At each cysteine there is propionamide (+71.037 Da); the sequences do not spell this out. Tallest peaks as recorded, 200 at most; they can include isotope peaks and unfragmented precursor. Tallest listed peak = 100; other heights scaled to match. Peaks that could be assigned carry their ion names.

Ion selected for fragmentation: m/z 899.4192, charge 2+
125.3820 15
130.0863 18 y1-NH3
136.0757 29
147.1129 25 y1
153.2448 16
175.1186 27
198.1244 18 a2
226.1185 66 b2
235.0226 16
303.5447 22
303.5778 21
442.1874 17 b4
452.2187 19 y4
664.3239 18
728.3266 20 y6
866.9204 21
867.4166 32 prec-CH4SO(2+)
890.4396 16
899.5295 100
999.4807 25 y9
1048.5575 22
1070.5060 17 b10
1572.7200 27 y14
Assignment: PQSEEDLSALFEASM(ox)K
Estimated probability: 0.85
Intensity explained: 47%; Cleavages seen: 6 of 15; Measured neutral mass: 1796.824 Da

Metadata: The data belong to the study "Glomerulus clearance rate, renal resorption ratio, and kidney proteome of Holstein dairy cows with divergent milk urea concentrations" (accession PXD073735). Source organism: Bos taurus. Sample conditions: strain: German Holstein; material: kidney cortex and medulla; medium: total mixed ration, 15% crude protein. Protein digestion was performed with trypsin. The instrument in this experiment was Q Exactive HF.